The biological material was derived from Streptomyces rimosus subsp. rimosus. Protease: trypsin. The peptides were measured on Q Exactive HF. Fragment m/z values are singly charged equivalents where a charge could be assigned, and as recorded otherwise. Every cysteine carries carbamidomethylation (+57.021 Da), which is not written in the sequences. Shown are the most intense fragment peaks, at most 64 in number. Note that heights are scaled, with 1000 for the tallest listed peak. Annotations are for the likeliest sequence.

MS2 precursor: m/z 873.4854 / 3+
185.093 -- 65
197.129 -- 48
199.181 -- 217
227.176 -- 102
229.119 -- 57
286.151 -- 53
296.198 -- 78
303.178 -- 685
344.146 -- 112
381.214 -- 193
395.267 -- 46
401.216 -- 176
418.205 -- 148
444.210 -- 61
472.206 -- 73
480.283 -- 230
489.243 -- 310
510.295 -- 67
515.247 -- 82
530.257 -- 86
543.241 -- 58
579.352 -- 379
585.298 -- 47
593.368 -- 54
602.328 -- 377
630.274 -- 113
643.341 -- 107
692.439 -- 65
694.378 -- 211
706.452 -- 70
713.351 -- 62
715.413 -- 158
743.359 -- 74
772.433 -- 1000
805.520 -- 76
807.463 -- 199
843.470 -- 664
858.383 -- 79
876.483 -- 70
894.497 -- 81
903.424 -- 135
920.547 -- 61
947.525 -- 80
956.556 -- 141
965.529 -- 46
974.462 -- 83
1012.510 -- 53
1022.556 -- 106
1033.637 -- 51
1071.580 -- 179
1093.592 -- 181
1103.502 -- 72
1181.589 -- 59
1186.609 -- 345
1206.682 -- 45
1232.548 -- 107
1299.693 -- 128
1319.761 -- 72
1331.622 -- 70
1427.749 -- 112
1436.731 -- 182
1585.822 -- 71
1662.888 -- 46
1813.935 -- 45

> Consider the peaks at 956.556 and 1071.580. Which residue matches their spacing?
Gap of 115.024 observed, consistent with residue mass 115.027 for aspartate (D).

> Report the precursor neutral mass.
The neutral mass is 2617.434 Da, from (m/z − 1.00728) × 3.

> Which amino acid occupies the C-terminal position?
R (arginine).

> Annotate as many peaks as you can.
y2 (303.178); y3 (418.205); y4 (489.243); y5 (602.328); y6 (715.413); y7 (772.433); y8 (843.470); y9 (956.556); y10 (1071.580); y11 (1186.609); y12 (1299.693); y14 (1427.749); y16 (1585.822); y18 (1813.935); b2 (227.176); b7 (706.452); b8 (805.520); b9 (920.547); b10 (1033.637); b14 (1319.761); b17 (1662.888); y2-17 (286.151); y5-17 (585.298); a2 (199.181); internal PS (185.093); internal PV (197.129); internal DI (229.119); internal PVV (296.198); internal LDD (344.146); internal PSPV (381.214); internal PVVV (395.267); internal PSPVV (480.283); internal PVVVD (510.295); internal PSPVVV (579.352)

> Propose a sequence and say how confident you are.
LIPSPVVVDISAGALDDLAGLLADQR, very high

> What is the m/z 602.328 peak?
It is y5 at m/z 602.328: the last 5 residues (LADQR), charge 1+.

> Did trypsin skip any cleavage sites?
None present.

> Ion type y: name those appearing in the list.
y2, y3, y4, y5, y6, y7, y8, y9, y10, y11, y12, y14, y16 and y18.

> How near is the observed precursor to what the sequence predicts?
From the calculated m/z, 873.4848, an error of +0.6 ppm follows.